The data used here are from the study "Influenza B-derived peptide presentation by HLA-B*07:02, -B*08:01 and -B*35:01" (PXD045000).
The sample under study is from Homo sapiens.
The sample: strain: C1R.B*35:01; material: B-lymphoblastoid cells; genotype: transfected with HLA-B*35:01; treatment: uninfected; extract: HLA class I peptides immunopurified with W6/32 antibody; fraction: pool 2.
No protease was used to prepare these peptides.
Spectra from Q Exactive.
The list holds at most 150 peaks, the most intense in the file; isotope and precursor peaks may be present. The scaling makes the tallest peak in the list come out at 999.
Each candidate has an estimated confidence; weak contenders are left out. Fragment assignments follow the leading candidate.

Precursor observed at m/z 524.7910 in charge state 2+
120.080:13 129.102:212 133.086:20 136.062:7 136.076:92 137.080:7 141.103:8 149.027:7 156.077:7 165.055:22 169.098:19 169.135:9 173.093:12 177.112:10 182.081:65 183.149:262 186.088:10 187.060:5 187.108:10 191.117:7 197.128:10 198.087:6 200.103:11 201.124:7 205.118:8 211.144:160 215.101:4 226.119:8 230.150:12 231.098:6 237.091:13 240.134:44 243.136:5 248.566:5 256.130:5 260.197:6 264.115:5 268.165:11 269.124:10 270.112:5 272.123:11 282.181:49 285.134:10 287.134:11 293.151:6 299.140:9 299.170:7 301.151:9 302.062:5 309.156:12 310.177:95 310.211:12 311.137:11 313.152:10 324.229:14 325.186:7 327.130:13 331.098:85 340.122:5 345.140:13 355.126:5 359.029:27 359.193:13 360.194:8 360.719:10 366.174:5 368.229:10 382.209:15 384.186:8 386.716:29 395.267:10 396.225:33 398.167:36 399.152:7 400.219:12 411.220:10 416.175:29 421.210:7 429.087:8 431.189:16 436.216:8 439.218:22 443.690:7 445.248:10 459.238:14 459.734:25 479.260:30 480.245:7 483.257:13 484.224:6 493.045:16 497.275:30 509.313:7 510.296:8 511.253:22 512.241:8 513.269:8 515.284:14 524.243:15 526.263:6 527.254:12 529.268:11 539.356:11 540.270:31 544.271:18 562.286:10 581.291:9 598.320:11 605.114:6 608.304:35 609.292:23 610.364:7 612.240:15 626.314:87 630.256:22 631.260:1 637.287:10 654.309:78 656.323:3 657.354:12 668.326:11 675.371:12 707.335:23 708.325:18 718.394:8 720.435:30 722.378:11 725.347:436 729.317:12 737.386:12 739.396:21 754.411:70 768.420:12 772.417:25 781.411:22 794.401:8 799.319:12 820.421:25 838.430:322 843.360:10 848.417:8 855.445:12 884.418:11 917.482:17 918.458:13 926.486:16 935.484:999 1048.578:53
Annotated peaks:
182.081 y1 +Y
310.177 y2 +K
439.218 y3 +E
540.270 y4 +T
654.309 y5 +N
725.347 y6 +A
838.430 y7 +I
935.484 y8 +P
211.144 b2 +IP
324.229 b3 +I
395.267 b4 +A
509.313 b5 +N
739.396 b7 +TE
293.151 y2-NH3
421.210 y3-H2O
637.287 y5-NH3
707.335 y6-H2O
708.325 y6-NH3
820.421 y7-H2O
917.482 y8-H2O
918.458 y8-NH3
459.238 y8-H2O++
459.734 y8-NH3++
722.378 b7-NH3
183.149 a2
186.088 AN internal
231.098 TE internal
269.124 ANT-H2O internal
282.181 PIA internal
287.134 ANT internal
299.170 IAN internal
327.130 NTE-H2O internal
345.140 NTE internal
359.193 TEK internal
396.225 PIAN internal
400.219 IANT internal
416.175 ANTE internal
497.275 PIANT internal
626.314 PIANTE internal
136.076 imm. Y
137.080 imm. Y 13C
ID: IPIANTEKY
ID confidence: 99%
Elemental formula: C48H77N11O15 | Calculated monoisotopic mass: 1047.5601 Da | Precursor mass error: +7.0 ppm | Share of listed intensity explained: 66% | Source protein: Cyclin-T2 (CCNT2, O60583) | Protein positions: 486-494 | Precursor neutral mass: 1047.567 Da | Stretches of unproven order: none